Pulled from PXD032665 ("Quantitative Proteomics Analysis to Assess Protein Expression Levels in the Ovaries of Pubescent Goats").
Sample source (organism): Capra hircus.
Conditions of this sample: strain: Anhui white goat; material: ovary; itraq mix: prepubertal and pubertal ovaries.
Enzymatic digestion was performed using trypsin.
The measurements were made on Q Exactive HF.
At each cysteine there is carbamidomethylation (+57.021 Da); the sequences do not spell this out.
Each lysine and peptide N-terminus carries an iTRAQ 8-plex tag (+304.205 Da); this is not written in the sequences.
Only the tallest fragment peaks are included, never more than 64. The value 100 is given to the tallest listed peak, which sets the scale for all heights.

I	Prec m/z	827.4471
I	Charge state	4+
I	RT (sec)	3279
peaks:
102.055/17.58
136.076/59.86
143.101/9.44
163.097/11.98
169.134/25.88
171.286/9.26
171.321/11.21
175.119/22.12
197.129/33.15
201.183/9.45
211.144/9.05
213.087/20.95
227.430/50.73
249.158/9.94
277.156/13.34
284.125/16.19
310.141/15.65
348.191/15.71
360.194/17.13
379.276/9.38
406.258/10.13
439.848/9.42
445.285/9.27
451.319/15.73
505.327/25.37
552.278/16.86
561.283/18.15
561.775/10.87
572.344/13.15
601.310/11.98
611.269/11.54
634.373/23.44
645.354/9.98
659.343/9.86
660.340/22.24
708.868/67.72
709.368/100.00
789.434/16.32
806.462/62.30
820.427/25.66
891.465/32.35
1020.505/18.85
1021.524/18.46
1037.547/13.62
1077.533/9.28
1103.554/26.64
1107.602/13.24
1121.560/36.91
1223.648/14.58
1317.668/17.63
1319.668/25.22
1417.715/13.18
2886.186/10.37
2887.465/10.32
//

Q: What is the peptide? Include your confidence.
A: TVEEGAETPVYLALLPPDATEPHGQLVR (90%)

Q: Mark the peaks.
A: [(175.12, "y1"), (572.34, "y5"), (806.46, "y7"), (1107.60, "y10"), (1319.67, "y12"), (660.34, "y12++"), (708.87, "y13++"), (406.26, "b1"), (505.33, "b2"), (634.37, "b3"), (820.43, "b5"), (891.47, "b6"), (1020.51, "b7"), (1121.56, "b8"), (1317.67, "b10"), (789.43, "y7-NH3"), (1103.55, "b8-H2O"), (169.13, "internal-PV-CO"), (197.13, "internal-PV"), (211.14, "internal-LP"), (213.09, "internal-PD"), (249.16, "internal-YL-CO"), (277.16, "internal-YL"), (284.13, "internal-PDA"), (310.14, "internal-PPD"), (348.19, "internal-YLA"), (360.19, "internal-PVY"), (611.27, "internal-PPDATE"), (102.06, "imm. E"), (136.08, "imm. Y"), (709.37, "y13++ isotope")]

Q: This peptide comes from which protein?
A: Carbonyl reductase (NADPH) (CBR3, A0A452FJ92), residues 243 to 270.

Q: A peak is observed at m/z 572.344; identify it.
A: That peak, m/z 572.344, is y5: the last 5 residues (GQLVR), charge 1+.

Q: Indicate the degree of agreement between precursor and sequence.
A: m/z calculated: 827.4435. Resulting error: +4.3 ppm.